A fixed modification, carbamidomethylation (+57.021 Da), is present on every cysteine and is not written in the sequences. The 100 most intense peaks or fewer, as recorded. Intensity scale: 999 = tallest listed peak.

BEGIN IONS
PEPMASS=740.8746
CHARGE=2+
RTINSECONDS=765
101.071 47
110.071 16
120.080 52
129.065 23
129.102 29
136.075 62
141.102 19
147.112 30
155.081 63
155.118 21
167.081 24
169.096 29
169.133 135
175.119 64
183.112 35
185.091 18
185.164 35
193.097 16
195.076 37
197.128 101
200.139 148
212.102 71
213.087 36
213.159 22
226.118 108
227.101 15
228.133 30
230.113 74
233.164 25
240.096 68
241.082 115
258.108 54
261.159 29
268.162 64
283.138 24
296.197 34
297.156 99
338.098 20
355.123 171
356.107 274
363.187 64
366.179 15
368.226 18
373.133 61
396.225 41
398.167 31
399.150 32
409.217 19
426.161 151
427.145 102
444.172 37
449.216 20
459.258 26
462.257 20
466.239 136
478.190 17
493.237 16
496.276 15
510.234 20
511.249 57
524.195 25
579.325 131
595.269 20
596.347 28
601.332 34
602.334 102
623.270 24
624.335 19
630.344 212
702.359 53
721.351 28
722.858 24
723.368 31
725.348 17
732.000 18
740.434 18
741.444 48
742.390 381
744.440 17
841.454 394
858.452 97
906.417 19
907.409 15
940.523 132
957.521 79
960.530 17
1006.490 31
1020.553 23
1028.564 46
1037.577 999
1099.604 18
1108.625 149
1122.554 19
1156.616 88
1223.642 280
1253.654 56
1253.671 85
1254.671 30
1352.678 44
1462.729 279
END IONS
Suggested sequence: QEDAPVVYLGSFR
Certainty: firm, 99%
Other possibilities: none
Mass error: -0.8 ppm
Backbone bonds with an ion: 10 of 12
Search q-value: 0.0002
Peak assignments: 101.071 -> a1 | 120.080 -> immonium F | 136.075 -> immonium Y | 141.102 -> int(AP-CO) | 169.096 -> int(AP) | 169.133 -> int(PV-CO) | 175.119 -> y1 | 197.128 -> int(PV) | 230.113 -> a2 | 240.096 -> b2-H2O | 241.082 -> b2-NH3 | 258.108 -> b2 | 296.197 -> int(PVV) | 355.123 -> b3-H2O | 356.107 -> b3-NH3 | 363.187 -> y6-NH3^2+ | 373.133 -> b3 | 409.217 -> y3 | 426.161 -> b4-H2O | 427.145 -> b4-NH3 | 444.172 -> b4 | 449.216 -> y4-NH3 | 459.258 -> int(PVVY) | 462.257 -> y8-NH3^2+ | 466.239 -> y4 | 524.195 -> b5-NH3 | 579.325 -> y5 | 623.270 -> b6-NH3 | 721.351 -> b7-H2O | 841.454 -> y7 | 940.523 -> y8 | 1020.553 -> y9-NH3 | 1037.577 -> y9 | 1108.625 -> y10 | 1223.642 -> y11 | 1352.678 -> y12

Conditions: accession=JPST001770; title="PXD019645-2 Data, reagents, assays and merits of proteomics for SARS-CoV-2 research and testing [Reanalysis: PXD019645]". The peptides result from digestion with trypsin. Acquired on Orbitrap Fusion Lumos.